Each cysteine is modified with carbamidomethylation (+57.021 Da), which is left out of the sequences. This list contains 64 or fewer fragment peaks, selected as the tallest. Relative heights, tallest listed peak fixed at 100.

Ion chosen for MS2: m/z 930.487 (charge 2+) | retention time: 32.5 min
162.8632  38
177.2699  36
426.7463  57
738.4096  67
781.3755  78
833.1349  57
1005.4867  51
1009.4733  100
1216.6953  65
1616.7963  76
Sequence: LWSDAAHLDIPAPTGAPK, probability 60%
Neutral mass: 1858.959 Da
Peak annotations: 738.4096 -> y8, 781.3755 -> b7, 1009.4733 -> b9, 1616.7963 -> b16

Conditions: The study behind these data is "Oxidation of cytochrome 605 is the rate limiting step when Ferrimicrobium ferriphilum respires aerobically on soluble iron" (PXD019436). Organism of origin: Ferrimicrobium acidiphilum DSM 19497. The sample: strain: DSM 19497; material: cells. Digested with trypsin. MS2 spectra: HCD, acquired on Orbitrap Fusion.